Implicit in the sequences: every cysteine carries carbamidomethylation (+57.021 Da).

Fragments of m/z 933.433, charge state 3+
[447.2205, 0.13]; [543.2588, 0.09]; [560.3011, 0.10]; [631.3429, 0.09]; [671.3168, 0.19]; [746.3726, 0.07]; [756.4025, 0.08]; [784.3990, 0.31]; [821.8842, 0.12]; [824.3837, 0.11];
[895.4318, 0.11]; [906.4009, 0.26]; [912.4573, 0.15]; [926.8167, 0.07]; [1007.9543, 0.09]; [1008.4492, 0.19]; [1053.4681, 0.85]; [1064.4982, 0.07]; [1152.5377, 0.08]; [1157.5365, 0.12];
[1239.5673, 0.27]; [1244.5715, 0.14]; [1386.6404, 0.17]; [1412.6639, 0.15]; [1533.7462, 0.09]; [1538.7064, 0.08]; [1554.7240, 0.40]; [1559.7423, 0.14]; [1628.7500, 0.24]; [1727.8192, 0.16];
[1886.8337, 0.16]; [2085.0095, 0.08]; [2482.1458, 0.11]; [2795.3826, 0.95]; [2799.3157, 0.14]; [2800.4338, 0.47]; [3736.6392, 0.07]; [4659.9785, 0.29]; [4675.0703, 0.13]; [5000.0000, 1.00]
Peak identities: 447.2205 y4 | 560.3011 y5 +L | 631.3429 y6 +A | 746.3726 y7 +D | 906.4009 y8 +C | 1053.4681 y9 +F | 1152.5377 y10 +V | 1239.5673 y11 +S | 1386.6404 y12 +F | 1554.7240 y14 +PA | 1886.8337 y17 +MNS | 1007.9543 y19 2+ +GA | 1064.4982 y20 2+ +I | 543.2588 b4 | 671.3168 b5 +Q | 784.3990 b6 +I | 912.4573 b8 +GA | 1157.5365 b10 +MN | 1244.5715 b11 +S | 1412.6639 b13 +PA | 1559.7423 b14 +F | 895.4318 b8-NH3 | 1628.7500 b15-H2O | 1727.8192 b16-H2O | 756.4025 a6 | 1008.4492 y19 2+ isotope
Matches: {"LEWNQIGAMNSPAFSVFCDALADNK": "high"}
Molecular formula: C123H184N32O39S2 | Calculated monoisotopic mass: 2797.2840 Da | Bonds covered: 15 of 24 | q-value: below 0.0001 | Neutral mass: 2797.277 Da

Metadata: This one is from Adineta vaga. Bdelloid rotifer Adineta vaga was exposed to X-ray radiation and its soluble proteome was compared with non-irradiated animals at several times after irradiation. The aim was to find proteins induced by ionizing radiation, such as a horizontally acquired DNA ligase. Peptides were generated by digestion with trypsin. Spectrometer: timsTOF Pro.